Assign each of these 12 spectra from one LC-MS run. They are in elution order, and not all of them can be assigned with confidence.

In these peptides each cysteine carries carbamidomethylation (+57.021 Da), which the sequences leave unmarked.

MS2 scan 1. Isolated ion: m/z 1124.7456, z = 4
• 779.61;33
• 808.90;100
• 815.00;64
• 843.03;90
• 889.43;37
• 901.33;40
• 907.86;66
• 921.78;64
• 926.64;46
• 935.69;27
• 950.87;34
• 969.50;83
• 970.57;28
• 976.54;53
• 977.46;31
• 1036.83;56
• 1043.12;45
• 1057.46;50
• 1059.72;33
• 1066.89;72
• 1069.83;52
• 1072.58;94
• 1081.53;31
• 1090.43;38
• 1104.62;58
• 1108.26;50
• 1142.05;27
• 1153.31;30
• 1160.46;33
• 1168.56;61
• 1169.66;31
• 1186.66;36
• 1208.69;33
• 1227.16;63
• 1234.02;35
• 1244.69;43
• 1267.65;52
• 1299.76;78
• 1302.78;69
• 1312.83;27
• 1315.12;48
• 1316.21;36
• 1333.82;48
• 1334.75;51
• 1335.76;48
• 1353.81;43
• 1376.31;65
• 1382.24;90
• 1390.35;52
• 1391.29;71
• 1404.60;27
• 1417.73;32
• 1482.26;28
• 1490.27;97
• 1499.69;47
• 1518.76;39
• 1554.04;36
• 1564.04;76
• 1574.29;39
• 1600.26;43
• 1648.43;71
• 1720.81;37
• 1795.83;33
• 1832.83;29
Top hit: ATKDESDNDQNNANQANNQAQNNQNQQQANQNQQQQQQR
How sure: 90%
Molecular formula: C170H271N69O76 | Taxon: Staphylococcus aureus
Marked peaks: y25 2+ 1490.27; b20 2+ 1072.58; y10 1299.76; b28 2+ 1564.04; b10 1104.62; b9 976.54; y8 1057.46; y22 2+ 1333.82; b27 2+ or b14-H2O 1499.69; b9 13C 977.46

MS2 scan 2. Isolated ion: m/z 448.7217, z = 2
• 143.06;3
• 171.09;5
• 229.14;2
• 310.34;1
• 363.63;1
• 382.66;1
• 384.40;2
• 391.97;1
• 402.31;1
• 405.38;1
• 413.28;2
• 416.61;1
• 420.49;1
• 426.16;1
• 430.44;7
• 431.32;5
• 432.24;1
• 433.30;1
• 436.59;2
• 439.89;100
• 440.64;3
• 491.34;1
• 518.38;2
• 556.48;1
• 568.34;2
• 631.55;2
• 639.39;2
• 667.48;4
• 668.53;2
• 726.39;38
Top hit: AVSAEEYK
How sure: 99%
Molecular formula: C39H61N9O15 | Taxon: Staphylococcus aureus
Marked peaks: prec-H2O 2+ 439.89; y6 726.39; a5 430.44; b2 171.09; a2 143.06; y7 2+ 413.28

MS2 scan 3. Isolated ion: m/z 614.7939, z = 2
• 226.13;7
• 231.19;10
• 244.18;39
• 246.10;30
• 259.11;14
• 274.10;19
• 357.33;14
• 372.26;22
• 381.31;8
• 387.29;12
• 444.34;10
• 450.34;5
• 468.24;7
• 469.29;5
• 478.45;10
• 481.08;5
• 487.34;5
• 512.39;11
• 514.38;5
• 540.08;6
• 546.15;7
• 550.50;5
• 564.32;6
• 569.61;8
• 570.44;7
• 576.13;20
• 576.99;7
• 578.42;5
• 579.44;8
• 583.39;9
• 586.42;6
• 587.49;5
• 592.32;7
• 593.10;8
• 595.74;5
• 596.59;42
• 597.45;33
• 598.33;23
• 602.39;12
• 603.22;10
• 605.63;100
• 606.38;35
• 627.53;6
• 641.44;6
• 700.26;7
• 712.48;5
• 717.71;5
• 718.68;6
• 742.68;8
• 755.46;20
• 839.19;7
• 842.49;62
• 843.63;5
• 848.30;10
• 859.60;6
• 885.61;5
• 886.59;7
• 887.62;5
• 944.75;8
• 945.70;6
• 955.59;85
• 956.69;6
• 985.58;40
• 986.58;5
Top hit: CILSNEMHPK
How sure: 99%
Molecular formula: C51H85N15O16S2
Marked peaks: prec-H2O 2+ 605.63; y8 955.59; y7 842.49; b8 985.58; y2 244.18; a2 246.10; y6 755.46; b2 274.10; b3 387.29; y4 512.39; y8 2+ 478.45; y3 381.31; y5 641.44; y8 13C 956.69; b8 13C 986.58; y7 13C 843.63

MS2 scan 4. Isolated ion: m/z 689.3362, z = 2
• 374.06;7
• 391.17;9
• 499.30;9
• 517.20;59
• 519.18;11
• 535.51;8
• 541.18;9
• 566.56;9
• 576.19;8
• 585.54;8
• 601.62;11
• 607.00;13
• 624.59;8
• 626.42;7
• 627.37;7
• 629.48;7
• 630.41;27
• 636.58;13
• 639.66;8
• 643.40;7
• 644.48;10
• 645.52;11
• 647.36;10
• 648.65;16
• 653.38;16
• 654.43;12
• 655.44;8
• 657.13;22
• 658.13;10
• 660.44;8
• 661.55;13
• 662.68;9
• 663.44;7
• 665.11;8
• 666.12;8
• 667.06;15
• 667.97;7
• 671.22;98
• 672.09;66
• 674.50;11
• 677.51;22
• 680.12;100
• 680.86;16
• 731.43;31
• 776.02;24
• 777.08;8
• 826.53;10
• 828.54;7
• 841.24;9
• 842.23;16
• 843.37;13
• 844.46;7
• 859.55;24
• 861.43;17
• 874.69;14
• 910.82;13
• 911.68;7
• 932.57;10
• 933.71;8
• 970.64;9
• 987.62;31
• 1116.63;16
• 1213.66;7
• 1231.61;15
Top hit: M[Oxidation]NEQQTIEQIK
How sure: 99%
Molecular formula: C56H96N16O22S | Taxon: Staphylococcus aureus
Marked peaks: prec-H2O 2+ 680.12; y4 517.20; y8 987.62; y6 731.43; y5 630.41; y7 859.55; b7 861.43; y9 1116.63; b10 1231.61; b4 519.18; b5 647.36; b3 391.17; y4-H2O 499.30; b3-NH3 374.06

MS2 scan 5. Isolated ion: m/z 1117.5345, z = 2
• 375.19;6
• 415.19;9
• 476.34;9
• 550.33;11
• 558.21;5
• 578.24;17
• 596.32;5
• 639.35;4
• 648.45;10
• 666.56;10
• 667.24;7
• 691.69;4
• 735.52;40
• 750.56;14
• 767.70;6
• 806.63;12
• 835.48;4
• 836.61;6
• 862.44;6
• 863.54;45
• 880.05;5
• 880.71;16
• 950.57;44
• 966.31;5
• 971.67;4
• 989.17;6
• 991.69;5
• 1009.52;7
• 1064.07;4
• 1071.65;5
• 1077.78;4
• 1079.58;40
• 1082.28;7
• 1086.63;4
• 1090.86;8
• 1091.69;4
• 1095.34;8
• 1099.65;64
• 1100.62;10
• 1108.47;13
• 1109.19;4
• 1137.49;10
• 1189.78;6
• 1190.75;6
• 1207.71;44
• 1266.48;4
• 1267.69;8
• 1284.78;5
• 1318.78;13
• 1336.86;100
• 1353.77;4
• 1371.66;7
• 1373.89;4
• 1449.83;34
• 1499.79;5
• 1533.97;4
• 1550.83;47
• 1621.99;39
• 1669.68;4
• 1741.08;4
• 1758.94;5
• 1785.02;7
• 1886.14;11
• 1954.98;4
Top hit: QGYTYATIEQESGASTATISR
How sure: 99%
Molecular formula: C94H148N26O37 | Taxon: Staphylococcus aureus
Marked peaks: y13 1336.86; y15 1550.83; y9 863.54; y12 1207.71; y10 950.57; y11 1079.58; y7 735.52; y16 1621.99; y14 1449.83; b8-H2O 880.71; y13-H2O 1318.78; prec-H2O 2+ 1108.47; y8 806.63; y18 1886.14; y6 648.45; b6-H2O 666.56; b10-H2O 1137.49; y4 476.34; b11-NH3 1267.69; b6-NH3 667.24; y17 1785.02; b12 1371.66; b9-H2O 1009.52; y12-NH3 1190.75; y12-H2O 1189.78; y3 375.19; b11 1284.78; b14 1499.79; b5-NH3 596.32; b17 1758.94; b12-H2O 1353.77; y15-NH3 1533.97; b19-H2O 1954.98

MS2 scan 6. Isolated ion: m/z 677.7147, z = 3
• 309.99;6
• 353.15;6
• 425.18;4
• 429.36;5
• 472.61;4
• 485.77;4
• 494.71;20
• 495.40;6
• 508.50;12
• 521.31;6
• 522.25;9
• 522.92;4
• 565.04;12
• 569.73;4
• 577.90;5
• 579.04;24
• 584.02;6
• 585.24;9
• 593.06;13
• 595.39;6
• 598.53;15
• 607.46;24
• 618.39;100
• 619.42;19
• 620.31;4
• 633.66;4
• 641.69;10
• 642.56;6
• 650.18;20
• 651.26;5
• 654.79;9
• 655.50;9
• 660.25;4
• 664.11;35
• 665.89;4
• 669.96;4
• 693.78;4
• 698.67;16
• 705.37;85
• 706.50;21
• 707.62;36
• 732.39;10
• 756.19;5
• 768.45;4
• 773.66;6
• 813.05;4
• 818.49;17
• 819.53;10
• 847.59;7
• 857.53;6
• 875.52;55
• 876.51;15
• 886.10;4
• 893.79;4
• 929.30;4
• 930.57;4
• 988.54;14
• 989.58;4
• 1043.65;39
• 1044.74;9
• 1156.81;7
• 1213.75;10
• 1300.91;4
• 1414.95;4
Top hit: IFKETIDPVIGLSPFQAR
How sure: 99%
Molecular formula: C95H151N23O26 | Taxon: Staphylococcus aureus
Marked peaks: y5 618.39; y6 705.37; y8 875.52; b9 1043.65; b13 2+ 707.62; b12 2+ 664.11; b11 2+ 607.46; b10 2+ 579.04; y6 13C 706.50; y12 2+ 650.18; y9 2+ 494.71; y7 818.49; b13-H2O 2+ or y13-NH3 2+ 698.67; y8 13C 876.51; b11-H2O 2+ 598.53; y9 988.54; y11 2+ 593.06; b6 732.39; b11 1213.75; b9 2+ 522.25; b9 13C 1044.74; b7 847.59; b10 1156.81; y8-H2O 857.53; y11-H2O 2+ 584.02; y4 521.31; b14 2+ 756.19; y9-H2O 2+ 485.77; y15-H2O 2+ 813.05; y16 2+ 886.10; b17 2+ 929.30; y9 13C 989.58

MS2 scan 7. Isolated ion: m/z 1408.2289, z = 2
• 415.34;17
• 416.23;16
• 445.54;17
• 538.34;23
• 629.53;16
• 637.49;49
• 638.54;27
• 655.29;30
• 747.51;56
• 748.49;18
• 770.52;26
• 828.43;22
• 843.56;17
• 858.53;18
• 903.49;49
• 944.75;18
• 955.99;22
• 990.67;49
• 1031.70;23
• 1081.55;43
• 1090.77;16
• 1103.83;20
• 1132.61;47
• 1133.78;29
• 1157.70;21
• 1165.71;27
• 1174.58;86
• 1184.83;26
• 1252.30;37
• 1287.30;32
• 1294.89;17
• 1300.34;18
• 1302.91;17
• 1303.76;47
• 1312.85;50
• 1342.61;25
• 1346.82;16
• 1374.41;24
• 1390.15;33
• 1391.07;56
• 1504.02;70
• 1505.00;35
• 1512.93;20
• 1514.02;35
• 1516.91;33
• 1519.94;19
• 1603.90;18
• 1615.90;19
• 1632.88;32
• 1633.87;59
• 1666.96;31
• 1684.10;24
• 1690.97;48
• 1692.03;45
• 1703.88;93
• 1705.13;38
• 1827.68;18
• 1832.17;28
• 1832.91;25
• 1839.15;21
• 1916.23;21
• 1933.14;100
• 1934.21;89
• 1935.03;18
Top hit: EIANQVLDTKAETVEALMETTLPNGK
How sure: 99%
Molecular formula: C120H203N31O44S | Taxon: Staphylococcus aureus
Marked peaks: y18 1933.14; y16 1703.88; y18 13C 1934.21; y11 1174.58; y14 1504.02; b12 1312.85; b6-H2O 637.49; y9 990.67; y12 1303.76; y20 2+ 1081.55; y14 13C 1505.00; y15 1632.88; y24 2+ 1287.30; b6 655.29; y17 1832.17; b11-H2O 1165.71; b5-H2O 538.34; y11-NH3 1157.70; y18-NH3 1916.23; y10 1103.83; b14 1512.93; y15-NH3 1615.90; y16-H2O 2+ 843.56; b12-H2O 1294.89; y4 415.34; y6 629.53

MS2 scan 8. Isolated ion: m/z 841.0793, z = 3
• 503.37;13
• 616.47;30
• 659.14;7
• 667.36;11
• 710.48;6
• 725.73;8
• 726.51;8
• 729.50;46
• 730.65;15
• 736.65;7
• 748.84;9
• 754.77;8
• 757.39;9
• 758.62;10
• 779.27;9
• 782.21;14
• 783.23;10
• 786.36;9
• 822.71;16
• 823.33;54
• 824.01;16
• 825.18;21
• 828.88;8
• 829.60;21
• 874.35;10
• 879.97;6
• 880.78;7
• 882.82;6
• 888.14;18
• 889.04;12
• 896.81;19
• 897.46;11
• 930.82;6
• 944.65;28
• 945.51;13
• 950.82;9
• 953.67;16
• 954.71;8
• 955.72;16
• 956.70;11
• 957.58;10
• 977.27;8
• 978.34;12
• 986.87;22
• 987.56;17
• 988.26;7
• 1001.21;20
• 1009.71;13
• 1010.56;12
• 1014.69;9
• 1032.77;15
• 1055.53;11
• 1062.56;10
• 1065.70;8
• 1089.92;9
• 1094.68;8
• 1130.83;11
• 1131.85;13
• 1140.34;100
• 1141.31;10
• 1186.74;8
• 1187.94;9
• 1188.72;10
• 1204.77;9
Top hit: LETNYDHPFAFDNDLLIENLK
How sure: 99%
Molecular formula: C115H169N27O37 | Taxon: Staphylococcus aureus
Marked peaks: y19 2+ 1140.34; y6 729.50; y5 616.47; y14 2+ 825.18; b16 2+ 953.67; y17 2+ 1032.77; y6 13C 730.65; y4 503.37; y11 2+ 667.36; y20 2+ 1204.77; y18 2+ 1089.92; y10 1186.74; b18-H2O 2+ 1065.70

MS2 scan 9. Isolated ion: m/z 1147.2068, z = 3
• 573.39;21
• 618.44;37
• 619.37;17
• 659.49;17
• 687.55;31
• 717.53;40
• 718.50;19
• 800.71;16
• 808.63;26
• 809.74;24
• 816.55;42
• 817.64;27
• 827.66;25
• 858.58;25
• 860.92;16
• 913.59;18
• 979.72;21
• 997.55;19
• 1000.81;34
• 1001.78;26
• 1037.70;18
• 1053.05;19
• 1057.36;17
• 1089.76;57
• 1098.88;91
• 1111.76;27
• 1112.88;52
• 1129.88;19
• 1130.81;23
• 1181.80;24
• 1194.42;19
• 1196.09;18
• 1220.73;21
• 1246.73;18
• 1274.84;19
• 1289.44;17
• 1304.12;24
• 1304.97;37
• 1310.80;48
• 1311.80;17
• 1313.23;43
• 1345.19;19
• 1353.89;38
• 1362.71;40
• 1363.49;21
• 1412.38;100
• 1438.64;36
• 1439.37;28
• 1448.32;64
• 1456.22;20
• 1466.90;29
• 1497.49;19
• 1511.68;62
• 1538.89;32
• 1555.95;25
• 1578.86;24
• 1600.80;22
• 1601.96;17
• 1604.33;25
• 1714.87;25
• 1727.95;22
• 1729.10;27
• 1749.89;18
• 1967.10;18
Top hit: VDLDTHAITDQIDYLTADEEDSYVVAQANSK
How sure: 90%
Molecular formula: C147H227N37O58 | Taxon: Staphylococcus aureus
Marked peaks: b27 2+ 1511.68; y12 1310.80; y8 816.55; y7 717.53; y6 618.44; b18 2+ 1000.81; y8 13C 817.64; y11 1181.80; b14 1600.80; y9 979.72; y7 13C 718.50; y12 13C 1311.80; y6 13C 619.37; b14 13C 1601.96

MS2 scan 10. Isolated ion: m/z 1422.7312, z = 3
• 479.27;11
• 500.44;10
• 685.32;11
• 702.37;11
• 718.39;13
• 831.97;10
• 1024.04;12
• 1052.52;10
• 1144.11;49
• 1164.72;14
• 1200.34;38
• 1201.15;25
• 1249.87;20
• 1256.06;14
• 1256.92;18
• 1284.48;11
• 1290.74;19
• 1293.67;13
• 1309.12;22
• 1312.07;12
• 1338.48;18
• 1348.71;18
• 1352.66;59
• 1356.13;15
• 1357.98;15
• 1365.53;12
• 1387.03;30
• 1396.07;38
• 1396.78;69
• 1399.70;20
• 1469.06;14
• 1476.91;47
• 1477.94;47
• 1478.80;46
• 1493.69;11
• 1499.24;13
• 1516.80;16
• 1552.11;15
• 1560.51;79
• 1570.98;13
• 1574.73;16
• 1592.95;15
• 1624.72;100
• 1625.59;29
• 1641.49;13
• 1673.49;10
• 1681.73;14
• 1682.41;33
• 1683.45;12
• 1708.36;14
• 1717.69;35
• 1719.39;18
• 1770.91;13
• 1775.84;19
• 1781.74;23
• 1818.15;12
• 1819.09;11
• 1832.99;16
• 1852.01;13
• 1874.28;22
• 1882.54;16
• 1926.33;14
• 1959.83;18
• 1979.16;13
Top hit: VIGFSSNEADKYDEQALLAQIRPEDLQAYGLIPEFIGR
How sure: 90%
Molecular formula: C192H297N49O61 | Taxon: Staphylococcus aureus
Marked peaks: b29-H2O 2+ or b29-NH3 2+ 1624.72; y20 2+ 1144.11; y26 2+ 1477.94; y13 1476.91; b25 2+ 1396.07; y21 2+ 1200.34; y31 2+ 1781.74; y22 2+ 1256.92; b24 2+ 1338.48; y14-NH3 1574.73; b28 2+ 1552.11; y24 2+ 1356.13; y10 1164.72; y29 2+ 1681.73; b12-H2O 1293.67; y6 718.39; y16 1818.15; y16 13C 1819.09

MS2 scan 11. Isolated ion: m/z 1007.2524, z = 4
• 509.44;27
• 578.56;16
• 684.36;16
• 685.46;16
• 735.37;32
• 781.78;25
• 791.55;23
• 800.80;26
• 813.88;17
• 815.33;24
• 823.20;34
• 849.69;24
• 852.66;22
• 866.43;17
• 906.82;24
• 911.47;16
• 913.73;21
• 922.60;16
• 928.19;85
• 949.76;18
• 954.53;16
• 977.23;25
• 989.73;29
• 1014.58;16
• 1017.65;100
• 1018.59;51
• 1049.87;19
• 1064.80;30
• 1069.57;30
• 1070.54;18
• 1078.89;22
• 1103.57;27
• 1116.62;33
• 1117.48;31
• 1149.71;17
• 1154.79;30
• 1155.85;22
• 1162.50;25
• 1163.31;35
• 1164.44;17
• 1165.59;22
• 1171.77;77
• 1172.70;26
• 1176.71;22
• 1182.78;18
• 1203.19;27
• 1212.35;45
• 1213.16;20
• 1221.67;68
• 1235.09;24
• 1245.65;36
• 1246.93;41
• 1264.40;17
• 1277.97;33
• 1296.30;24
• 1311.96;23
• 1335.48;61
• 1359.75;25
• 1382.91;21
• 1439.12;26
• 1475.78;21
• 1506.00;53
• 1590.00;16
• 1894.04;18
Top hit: TIEQAEALNNIMSELDRNIDAVINIEVPEEELMNR
How sure: 60%
Could also be: anything else, probability 40%
Marked peaks: y8 1017.65; b21 2+ 1171.77; y8 13C 1018.59; b22-H2O 2+ 1212.35; y10 1245.65; y9 1116.62; b23 2+ 1277.97; b19-H2O 2+ 1069.57; y8 2+ 509.44; y6 791.55; b19 2+ 1078.89; y18 2+ 1049.87

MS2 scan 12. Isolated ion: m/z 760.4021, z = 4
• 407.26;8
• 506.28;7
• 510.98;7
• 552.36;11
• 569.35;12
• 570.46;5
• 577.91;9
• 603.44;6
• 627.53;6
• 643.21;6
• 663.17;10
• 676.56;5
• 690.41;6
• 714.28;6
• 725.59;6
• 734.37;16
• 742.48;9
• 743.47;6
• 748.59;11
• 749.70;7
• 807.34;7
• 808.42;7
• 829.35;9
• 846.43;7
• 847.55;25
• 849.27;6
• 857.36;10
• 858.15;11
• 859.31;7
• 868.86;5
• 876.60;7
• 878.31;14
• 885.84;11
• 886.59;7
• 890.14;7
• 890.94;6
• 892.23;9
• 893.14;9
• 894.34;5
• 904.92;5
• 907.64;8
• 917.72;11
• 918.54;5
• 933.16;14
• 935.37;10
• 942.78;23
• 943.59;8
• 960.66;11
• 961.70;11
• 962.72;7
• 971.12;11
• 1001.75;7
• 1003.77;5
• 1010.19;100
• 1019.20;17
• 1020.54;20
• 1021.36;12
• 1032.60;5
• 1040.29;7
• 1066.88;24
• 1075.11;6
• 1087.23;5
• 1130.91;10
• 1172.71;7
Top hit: LQANAAPIQLPIGAEDEFEAIIDLVEMK
How sure: 90%
Molecular formula: C136H220N32O44S | Taxon: Staphylococcus aureus
Marked peaks: y18 2+ 1010.19; y7 847.55; y19 2+ 1066.88; b10 1020.54; y6 734.37; b6 569.35; b10 13C 1021.36; b6-NH3 552.36; y8 960.66; y20 2+ 1130.91; y3 407.26; b9 907.64; y4 506.28; b20 2+ 1040.29; y15 2+ 876.60; b6 13C 570.46; y16 2+ 904.92

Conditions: The origin of the sample is Staphylococcus aureus subsp. aureus str. Newman. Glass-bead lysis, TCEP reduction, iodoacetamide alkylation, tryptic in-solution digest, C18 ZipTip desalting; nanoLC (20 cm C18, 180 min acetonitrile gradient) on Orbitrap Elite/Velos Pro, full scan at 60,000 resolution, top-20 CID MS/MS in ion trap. Proteolysis: trypsin. Fragmentation: CID. Fragment tolerance: 0.5 m/z.